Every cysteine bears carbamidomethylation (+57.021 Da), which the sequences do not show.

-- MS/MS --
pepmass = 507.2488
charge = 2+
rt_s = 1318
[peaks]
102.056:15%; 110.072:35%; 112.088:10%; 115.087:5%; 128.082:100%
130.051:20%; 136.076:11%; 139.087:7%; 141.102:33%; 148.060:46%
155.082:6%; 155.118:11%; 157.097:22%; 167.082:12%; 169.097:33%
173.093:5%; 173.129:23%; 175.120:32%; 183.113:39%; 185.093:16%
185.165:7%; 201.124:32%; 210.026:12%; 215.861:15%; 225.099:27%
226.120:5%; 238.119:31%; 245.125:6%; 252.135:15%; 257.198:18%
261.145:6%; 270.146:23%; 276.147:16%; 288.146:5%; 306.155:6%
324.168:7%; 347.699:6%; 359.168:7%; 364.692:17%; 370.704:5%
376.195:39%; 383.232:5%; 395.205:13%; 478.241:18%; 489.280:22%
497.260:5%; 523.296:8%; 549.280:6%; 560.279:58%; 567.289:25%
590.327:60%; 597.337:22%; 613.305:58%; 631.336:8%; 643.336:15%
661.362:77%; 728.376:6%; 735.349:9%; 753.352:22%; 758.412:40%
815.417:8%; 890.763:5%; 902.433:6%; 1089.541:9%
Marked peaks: 148.060 is y1+, 261.145 is y2+, 225.099 is b2+, 324.168 is b3+, 395.205 is b4+, 567.289 is b6+, 753.352 is b8+, 130.051 is y1-H2O+, 306.155 is b3-H2O+, 478.241 is b5-H2O+, 549.280 is b6-H2O+, 735.349 is b8-H2O+, 102.056 is Imm-E, 110.072 is Imm-H
Call: HSVATAADLE
Assignment confidence: 0.99
Other possibilities: none in contention
Modifications: none | Molecular formula: C42H68N12O17 | Calculated monoisotopic mass: 1012.4825 Da | Precursor error: +0.5 ppm | Share of listed intensity explained: 20% | Bond coverage: 6 of 9 | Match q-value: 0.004 | Source protein: Proteasome adapter and scaffold protein ECM29 (Ecpas, Q6PDI5) | Position in protein: 269-278 | Neutral mass: 1012.483 Da | Order not fixed by the main ion series: H1-S2, T5-A6, A7-D8

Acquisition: The material is from Mus musculus. The study asks whether obesity and type 2 diabetes-like metabolic conditions increase glycation, glycoxidation and carbonylation of proteins in antigen presenting cells. Dendritic cells were isolated from leptin-deficient Ob/Ob mice and age-matched C57BL/6 controls in biological triplicates, and label-free bottom-up proteomics mapped redox-mediated post-translational modifications. Protein digestion was performed with trypsin. The measurements were made on Q Exactive HF.